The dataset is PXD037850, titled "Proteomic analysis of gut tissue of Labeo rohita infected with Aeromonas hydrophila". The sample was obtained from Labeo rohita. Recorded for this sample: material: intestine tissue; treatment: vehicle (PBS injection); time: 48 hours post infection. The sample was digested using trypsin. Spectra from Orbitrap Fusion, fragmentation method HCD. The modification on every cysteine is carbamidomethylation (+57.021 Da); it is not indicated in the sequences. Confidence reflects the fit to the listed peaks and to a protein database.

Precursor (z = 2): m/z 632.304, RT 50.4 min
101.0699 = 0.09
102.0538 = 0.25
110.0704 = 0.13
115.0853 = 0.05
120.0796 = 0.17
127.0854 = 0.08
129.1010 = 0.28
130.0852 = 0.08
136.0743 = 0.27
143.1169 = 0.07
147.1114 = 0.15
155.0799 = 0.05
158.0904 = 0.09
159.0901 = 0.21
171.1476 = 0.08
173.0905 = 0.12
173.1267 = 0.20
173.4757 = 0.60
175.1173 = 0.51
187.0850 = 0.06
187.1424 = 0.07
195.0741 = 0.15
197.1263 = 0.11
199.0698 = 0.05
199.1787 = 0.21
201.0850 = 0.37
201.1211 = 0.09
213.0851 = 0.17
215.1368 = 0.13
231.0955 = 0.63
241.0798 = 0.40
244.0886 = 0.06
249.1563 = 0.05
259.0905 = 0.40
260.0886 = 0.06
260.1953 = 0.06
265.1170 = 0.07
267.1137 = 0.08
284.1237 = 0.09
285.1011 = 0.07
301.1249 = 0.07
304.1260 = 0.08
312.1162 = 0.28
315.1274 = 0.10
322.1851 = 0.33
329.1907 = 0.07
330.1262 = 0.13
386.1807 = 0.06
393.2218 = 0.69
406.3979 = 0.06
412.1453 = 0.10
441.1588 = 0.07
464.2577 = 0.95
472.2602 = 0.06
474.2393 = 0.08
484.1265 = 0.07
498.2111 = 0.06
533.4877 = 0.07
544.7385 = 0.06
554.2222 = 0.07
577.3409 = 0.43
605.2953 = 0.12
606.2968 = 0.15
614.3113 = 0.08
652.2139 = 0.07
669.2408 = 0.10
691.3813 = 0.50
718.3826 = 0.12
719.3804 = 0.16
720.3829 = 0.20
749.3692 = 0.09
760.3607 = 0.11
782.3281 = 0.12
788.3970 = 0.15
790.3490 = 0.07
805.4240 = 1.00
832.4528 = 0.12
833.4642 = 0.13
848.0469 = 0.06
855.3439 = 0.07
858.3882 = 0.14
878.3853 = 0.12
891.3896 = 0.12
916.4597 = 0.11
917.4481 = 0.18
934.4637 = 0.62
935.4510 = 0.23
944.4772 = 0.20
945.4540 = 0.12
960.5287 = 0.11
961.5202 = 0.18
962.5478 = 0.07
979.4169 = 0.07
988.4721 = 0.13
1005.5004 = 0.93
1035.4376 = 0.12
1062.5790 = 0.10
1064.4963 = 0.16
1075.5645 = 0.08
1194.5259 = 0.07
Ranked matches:
#1 EEAENNLAAFR, near certain, 99%
Modifications: none; Formula: C53H82N16O20; Bond coverage: 9 of 10; Stretches of unproven order: none
Matched peaks: 175.12 -> y(1) | 322.19 -> y(2) | 393.22 -> y(3) | 464.26 -> y(4) | 577.34 -> y(5) | 691.38 -> y(6) | 805.42 -> y(7) | 934.46 -> y(8) | 1005.50 -> y(9) | 259.09 -> b(2) | 330.13 -> b(3) | 158.09 -> y(1)-NH3 | 788.40 -> y(7)-NH3 | 916.46 -> y(8)-H2O | 988.47 -> y(9)-NH3 | 241.08 -> b(2)-H2O | 312.12 -> b(3)-H2O | 441.16 -> b(4)-H2O | 669.24 -> b(6)-H2O | 782.33 -> b(7)-H2O | 102.05 -> a(1) | 231.10 -> a(2) | 173.09 -> internal EA-CO | 201.09 -> internal EA | 244.09 -> internal EN | 315.13 -> internal AEN | 120.08 -> imm(F)